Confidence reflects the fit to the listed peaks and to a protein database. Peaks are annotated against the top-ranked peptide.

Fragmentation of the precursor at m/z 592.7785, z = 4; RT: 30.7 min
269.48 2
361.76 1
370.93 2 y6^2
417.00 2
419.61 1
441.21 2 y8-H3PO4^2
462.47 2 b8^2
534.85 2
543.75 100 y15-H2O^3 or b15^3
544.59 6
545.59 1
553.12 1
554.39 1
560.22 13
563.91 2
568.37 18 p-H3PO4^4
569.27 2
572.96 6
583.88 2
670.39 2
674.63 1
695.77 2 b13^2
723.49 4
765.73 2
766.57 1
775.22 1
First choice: [TMT6plex]-GGHGAINSPSAPDAS[Phospho]PPHHPR
Conf.: 45%
Measured neutral mass: 2367.085 Da

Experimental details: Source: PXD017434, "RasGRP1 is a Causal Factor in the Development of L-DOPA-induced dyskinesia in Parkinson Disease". Species sampled: Mus musculus. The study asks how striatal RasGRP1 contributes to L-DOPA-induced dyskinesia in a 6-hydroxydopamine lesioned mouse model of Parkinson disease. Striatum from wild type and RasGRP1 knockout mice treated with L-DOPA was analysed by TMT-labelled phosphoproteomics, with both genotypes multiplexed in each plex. Recorded for this sample: material: striatum; treatment: L-DOPA; extract: phosphopeptide enrichment (Fe-NTA). Peptides were generated by digestion with trypsin. Peptides were fragmented with CID and the spectra were recorded on Orbitrap Fusion. MS2 resolution: low (0.5 m/z tolerance).